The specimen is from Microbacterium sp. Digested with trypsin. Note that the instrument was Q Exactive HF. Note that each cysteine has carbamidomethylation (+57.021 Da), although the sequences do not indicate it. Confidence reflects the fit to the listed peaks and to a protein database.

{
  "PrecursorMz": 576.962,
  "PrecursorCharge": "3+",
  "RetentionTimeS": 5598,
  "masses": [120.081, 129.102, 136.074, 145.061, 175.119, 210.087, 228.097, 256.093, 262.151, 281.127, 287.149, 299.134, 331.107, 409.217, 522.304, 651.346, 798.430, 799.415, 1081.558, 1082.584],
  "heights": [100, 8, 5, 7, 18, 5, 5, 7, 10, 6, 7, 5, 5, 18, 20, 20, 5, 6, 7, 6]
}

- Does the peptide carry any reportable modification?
  No, none.

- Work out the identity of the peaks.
  175.119  y1
262.151  y2
409.217  y3
522.304  y4
651.346  y5
1081.558  y9
256.093  b3-H2O
145.061  a2
120.081  imm F

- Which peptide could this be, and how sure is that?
  DGTAFRPSVFELFSR
Estimated confidence: almost certain

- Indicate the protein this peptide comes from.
  Nicotinate phosphoribosyltransferase (MLI01_11820, A0A4Y4B7V3, Microbacterium maritypicum), residues 23 to 37; it is shared, with other genes numbering 3.

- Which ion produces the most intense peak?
  m/z 120.081 is due to imm F, that is, the immonium ion of phenylalanine.

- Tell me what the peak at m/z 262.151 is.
  The annotation at m/z 262.151 is y2, which stands for the last 2 residues (SR), charge 1+.

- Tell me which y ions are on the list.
  y1, y2, y3, y4, y5 and y9.